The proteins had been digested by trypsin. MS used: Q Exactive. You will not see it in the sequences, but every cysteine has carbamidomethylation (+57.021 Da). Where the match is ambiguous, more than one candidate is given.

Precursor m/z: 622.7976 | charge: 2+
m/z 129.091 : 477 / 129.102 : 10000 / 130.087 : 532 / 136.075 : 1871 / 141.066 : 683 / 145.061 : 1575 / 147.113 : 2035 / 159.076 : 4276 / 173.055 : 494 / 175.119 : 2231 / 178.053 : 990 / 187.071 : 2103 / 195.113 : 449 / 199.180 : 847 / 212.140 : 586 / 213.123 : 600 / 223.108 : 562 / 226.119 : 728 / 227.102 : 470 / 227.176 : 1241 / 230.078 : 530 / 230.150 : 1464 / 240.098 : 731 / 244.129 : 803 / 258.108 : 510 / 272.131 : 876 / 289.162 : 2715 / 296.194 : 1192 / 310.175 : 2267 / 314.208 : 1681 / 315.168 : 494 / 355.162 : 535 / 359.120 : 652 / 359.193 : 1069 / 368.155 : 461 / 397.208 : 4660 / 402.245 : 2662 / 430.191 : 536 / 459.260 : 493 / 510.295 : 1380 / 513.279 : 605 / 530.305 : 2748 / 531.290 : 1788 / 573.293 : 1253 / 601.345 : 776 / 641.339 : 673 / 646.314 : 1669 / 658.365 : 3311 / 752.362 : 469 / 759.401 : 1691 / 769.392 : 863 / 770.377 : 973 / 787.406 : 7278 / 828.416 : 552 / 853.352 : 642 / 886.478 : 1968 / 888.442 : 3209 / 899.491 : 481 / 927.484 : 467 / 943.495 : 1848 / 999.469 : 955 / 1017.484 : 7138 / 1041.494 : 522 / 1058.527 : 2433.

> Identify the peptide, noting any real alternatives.
  DAN[Deamidated]GVEQQINR [0.99]

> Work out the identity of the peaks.
a2 159.076, y1 175.119, b2 187.071, y2 289.162, b4 359.120, y3 402.245, y4-NH3 513.279, y4 530.305, y5-NH3 641.339, y5 658.365, y6-H2O 769.392, y6-NH3 770.377, y6 787.406, y7 886.478, y8 943.495, y9-NH3 1041.494, y9 1058.527

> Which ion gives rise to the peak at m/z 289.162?
Ion: y2. m/z: 289.162. Corresponds to the last 2 residues (NR), charge 1+.

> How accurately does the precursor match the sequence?
Taking 622.7969 as the calculated m/z, the error equals +1.1 ppm.

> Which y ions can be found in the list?
y1, y2, y3, y4, y5, y6, y7, y8 and y9.